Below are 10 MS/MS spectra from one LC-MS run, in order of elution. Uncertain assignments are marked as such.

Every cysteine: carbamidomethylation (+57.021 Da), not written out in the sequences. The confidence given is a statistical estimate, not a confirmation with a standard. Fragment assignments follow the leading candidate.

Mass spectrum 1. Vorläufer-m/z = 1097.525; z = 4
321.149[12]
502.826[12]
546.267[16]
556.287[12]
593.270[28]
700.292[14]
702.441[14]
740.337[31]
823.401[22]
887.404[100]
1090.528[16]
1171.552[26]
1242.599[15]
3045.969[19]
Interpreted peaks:
y7 887.404
y6 740.337
y5 593.270
y10 1171.552
y11 1242.599
Potential peptides:
  VLSTIGSQTNYGTNTNFPNM(ox)QQQLTYLNAANVFFNAM(ox)NK: low

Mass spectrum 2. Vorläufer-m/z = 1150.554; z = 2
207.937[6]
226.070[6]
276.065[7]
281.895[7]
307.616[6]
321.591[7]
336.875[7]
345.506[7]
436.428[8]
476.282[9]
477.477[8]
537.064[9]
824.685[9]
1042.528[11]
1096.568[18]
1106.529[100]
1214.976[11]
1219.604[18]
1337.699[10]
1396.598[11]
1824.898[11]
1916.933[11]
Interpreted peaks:
y10 1106.529
y11 1219.604
y10-CH4SO 1042.528
Potential peptides:
  VLCDFDAFLLPETLMSGM(ox)PK: very low
  VLCDFDAFLLPETLM(ox)SGMPK: very low
Same sequence; the site is what is uncertain.

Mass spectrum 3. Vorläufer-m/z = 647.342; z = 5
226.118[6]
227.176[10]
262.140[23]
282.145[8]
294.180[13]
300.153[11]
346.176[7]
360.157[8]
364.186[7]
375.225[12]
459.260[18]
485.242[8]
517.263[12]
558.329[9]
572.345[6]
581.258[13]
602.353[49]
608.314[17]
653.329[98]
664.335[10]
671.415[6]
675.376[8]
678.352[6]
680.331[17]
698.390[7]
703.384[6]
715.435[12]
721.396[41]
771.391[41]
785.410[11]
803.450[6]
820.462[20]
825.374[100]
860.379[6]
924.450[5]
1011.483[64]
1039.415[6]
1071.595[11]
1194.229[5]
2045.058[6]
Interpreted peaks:
y5 602.353
b6 721.396
y2 262.140
b7 820.462
b5 608.314
y3 375.225
y6 715.435
y10 1071.595
int. PTT 300.153
b2 227.176
int. PTT-H2O 282.145
int. SYL 364.186
int. SYL-H2O 346.176
b6-H2O 703.384
y12²⁺ 678.352
Potential peptides:
  LLMSYLVVPTTANFNNVM(ox)HGGELLNLLDK: high

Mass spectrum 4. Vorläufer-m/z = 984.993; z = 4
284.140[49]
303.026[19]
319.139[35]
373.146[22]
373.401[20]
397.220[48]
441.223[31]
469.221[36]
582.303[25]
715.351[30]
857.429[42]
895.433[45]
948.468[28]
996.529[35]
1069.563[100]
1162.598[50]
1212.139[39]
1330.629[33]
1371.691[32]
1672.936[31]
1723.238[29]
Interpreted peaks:
y18²⁺ 1069.563
b4 469.221
int. GNF 319.139
a4 441.223
y14 1672.936
int. PWLGNF 715.351
b5 582.303
Potential peptides:
  ANPWLGNFAAGNSSQVNAFNGFITKIGYKQFFGENK: low

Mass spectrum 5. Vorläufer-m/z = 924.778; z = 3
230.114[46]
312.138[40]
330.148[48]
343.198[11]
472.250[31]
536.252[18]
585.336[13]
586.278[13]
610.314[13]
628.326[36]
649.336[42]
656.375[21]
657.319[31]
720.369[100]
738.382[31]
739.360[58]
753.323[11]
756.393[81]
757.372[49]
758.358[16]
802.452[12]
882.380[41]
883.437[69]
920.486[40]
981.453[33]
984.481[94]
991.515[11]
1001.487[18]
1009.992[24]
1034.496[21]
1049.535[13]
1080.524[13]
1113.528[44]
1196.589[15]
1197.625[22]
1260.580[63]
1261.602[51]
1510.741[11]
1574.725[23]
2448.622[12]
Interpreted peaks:
y6 720.369
b9 984.481
b7 756.393
y7 883.437
y10 1260.580
b7-NH3 739.360
int. PMT 330.148
b2 230.114
y9 1113.528
y5 649.336
y8-CH4SO 920.486
int. PMT-H2O 312.138
y4-CH4SO 472.250
b6 657.319
b7-H2O 738.382
y13 1574.725
y6-CH4SO 656.375
y4 536.252
y10-CH4SO 1196.589
y5-CH4SO 585.336
b5 586.278
y9-CH4SO 1049.535
b3 343.198
Potential peptides:
  TQLQDAVPMTLGQEFETYALM(ox)VDR: very high

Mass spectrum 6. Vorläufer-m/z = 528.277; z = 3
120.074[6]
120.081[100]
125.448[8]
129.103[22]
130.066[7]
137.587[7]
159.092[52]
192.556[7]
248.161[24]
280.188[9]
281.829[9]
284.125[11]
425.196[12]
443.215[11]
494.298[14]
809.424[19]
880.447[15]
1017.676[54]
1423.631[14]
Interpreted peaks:
imm(F) 120.081
imm(W) 159.092
y2 248.161
y1-H2O 129.103
y6 809.424
y4 494.298
b4 443.215
Potential peptides:
  EEAILFAWEFVTK: high

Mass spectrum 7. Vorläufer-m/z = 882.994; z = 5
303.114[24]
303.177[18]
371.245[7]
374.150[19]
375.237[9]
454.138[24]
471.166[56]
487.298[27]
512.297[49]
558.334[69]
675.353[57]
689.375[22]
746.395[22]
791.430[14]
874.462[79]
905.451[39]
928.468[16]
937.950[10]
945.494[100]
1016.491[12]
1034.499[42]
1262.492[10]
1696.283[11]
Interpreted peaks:
y8 945.494
y7 874.462
y5 675.353
b5-NH3 471.166
y4 512.297
b3 303.114
y6 746.395
b4 374.150
y8-NH3 928.468
y3 375.237
Potential peptides:
  MGNANMIDSMIHDGLWDAFNDYHM(ox)GITADNVAQAYHISR: very low
  MGNANMIDSM(ox)IHDGLWDAFNDYHMGITADNVAQAYHISR: very low
  MGNANM(ox)IDSMIHDGLWDAFNDYHMGITADNVAQAYHISR: very low
Same sequence; the site is what is uncertain.

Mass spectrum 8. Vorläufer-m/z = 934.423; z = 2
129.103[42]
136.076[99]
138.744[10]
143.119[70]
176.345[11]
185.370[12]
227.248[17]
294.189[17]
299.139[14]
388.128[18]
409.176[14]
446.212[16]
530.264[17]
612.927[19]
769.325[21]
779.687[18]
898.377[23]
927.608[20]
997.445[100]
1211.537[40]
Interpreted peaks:
y8 997.445
a2 143.119
y10 1211.537
y7 898.377
y6 769.325
Potential peptides:
  GIEDELDVVEGM(ox)QFDR: high

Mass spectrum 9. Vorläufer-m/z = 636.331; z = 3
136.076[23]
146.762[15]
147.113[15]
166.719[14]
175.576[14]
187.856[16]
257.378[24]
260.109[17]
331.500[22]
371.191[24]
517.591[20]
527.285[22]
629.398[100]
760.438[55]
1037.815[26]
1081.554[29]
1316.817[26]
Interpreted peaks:
y6 629.398
y7 760.438
b4 371.191
int. VC 260.109
y1 147.113
Potential peptides:
  GVVDVVVCDGFMGNVVLK: low

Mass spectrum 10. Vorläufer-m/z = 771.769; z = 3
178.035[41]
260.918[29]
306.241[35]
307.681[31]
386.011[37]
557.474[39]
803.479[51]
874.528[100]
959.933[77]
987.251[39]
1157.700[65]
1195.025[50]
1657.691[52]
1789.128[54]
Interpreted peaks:
y8 874.528
y11 1157.700
y7 803.479
Potential peptides:
  DEVGNIITQSVVALAITVELTK: low

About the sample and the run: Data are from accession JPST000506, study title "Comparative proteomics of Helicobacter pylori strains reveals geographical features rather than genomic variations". Sample conditions: organism: Helicobacter pylori. Digestion: trypsin.